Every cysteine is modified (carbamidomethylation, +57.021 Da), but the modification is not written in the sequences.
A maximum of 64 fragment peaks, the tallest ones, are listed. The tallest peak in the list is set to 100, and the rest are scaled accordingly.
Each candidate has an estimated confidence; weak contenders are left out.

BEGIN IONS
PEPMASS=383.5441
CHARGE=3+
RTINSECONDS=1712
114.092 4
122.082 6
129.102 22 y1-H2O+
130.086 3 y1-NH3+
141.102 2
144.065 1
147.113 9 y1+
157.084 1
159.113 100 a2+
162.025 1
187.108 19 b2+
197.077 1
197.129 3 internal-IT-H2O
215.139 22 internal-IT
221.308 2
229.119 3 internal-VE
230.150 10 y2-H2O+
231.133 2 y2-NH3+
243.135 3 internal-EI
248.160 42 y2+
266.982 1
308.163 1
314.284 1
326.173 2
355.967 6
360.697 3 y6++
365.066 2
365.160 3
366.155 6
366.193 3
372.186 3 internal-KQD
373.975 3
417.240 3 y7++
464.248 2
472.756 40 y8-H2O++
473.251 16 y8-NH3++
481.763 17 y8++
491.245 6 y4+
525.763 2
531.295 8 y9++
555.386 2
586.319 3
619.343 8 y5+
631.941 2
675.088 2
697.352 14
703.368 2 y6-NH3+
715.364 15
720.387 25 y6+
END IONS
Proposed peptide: SVEITKQDTK
P(correct): 99%
Alternatives: n/a
PTMs: none | Formula: C48H85N13O19 | Error: +1.7 ppm | Backbone bonds with an ion: 8 of 9 | Source protein: RUN and FYVE domain-containing protein 1 (RUFY1, Q96T51) | Organism: Homo sapiens | Observed mass: 1147.610 Da | Order not fixed by the main ion series: Q7-D8

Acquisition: Taxonomy: Homo sapiens. Protein digestion was performed with trypsin. Fragmentation type: HCD.